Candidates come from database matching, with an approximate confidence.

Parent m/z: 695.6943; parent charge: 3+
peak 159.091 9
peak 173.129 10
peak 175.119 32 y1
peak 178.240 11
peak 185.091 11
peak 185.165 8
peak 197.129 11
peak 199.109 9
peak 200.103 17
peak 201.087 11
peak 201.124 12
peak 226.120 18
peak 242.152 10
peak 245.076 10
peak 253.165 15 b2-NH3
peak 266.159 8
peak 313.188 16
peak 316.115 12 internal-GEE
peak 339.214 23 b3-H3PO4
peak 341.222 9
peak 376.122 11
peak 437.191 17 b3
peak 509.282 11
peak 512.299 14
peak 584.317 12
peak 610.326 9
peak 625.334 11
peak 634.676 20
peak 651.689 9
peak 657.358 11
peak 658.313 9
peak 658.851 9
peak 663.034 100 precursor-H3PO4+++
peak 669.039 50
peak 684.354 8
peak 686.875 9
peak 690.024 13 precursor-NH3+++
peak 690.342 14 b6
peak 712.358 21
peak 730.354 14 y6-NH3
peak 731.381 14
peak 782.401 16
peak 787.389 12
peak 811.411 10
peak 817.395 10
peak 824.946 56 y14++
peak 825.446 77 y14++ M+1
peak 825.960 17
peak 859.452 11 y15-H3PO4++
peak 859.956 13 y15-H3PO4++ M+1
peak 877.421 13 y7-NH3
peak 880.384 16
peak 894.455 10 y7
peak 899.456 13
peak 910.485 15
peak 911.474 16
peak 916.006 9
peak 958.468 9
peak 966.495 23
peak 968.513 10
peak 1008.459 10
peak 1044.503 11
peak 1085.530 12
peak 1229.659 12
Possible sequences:
* LRS[Phospho]PGVLFLQFGEETRR [probable]
Calculated monoisotopic mass: 2084.0568 Da
Share of listed intensity explained: 40%
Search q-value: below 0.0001
Organism: Mus musculus

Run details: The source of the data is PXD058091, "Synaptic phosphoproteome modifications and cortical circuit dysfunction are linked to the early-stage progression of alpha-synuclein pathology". Sample origin: Mus musculus. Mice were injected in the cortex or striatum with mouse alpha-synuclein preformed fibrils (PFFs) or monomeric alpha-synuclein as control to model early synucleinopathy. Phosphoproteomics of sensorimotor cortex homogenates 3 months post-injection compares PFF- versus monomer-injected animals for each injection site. Sample conditions: strain: C57; material: sensorimotor cortex homogenate; treatment: monomeric alpha-synuclein (control); time: 3 months post-injection; extract: phosphopeptide enrichment (PolyMAC). The proteins underwent trypsin digestion. Fragmentation by HCD; spectra measured on Orbitrap Fusion Lumos.